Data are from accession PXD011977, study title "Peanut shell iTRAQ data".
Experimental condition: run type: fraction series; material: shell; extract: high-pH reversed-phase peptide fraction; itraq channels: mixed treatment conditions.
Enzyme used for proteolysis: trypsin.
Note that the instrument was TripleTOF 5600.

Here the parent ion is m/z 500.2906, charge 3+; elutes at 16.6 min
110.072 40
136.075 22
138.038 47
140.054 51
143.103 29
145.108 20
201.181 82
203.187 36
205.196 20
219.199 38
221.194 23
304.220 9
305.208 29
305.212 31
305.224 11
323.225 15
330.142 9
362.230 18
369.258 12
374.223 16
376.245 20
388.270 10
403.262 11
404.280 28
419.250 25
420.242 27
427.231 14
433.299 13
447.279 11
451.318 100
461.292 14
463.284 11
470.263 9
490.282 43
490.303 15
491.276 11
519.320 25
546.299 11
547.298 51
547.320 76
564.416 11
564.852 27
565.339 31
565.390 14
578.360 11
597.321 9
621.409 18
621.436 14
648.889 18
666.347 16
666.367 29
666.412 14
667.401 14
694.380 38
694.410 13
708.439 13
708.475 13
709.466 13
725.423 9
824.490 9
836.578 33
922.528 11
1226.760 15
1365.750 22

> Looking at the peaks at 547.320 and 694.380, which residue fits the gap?
The step is 147.060; phenylalanine (F) has residue mass 147.068 and matches it.

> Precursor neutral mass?
1497.850 Da = 3 × (m/z − 1.00728).

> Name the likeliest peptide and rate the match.
#1 (itraq8)-GGAGFPSGLK(itraq8) (confidence 95%)

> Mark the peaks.
whole tag (305.212); b1 (362.230); y5++ (403.262); b2 (419.250); y1 (451.318); a4 (519.320); b4 (547.320); y3 (621.436); b5 (694.380)

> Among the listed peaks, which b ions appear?
b1, b2, b4 and b5.

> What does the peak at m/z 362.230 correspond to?
You are looking at b1 at m/z 362.230, which corresponds to the first residue (G), charge 1+.